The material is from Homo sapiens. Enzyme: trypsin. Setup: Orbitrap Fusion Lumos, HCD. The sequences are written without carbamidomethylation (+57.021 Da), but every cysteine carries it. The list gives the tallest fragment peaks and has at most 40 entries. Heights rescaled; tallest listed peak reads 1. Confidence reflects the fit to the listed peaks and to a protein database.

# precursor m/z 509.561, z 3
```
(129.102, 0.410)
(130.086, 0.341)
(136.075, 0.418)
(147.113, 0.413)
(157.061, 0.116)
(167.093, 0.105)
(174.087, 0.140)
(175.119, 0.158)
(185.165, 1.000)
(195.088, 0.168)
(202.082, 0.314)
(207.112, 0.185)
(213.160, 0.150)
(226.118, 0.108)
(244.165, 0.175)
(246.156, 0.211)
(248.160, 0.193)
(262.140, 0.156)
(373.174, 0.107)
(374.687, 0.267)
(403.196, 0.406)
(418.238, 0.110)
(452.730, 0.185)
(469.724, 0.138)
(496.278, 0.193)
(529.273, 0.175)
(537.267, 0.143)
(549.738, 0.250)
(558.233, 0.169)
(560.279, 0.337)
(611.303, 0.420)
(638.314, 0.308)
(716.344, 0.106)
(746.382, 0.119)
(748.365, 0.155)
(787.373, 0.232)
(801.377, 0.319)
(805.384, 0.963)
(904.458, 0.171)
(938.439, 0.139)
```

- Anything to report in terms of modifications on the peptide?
  Negative.

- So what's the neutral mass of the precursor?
  Take the m/z, subtract 1.00728, multiply what remains by 3, and you get 1525.661 Da.

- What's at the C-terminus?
  K, lysine.

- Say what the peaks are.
  y(1)-H2O 129.10; y(1)-NH3 130.09; imm Y 136.08; y(1) 147.11; a(2) 174.09; b(2) 202.08; y(2) 262.14; y(3)-NH3 373.17; y(7)++ 469.72; y(4) 537.27; y(8)++ 549.74; y(5) 638.31; y(6) 801.38; y(7) 938.44

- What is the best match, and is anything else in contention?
  NSNICHYTFQDK
ID confidence: 0.99

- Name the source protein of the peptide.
  TRAF-interacting protein with FHA domain-containing protein A (TIFA, Q96CG3), residues 52 to 63.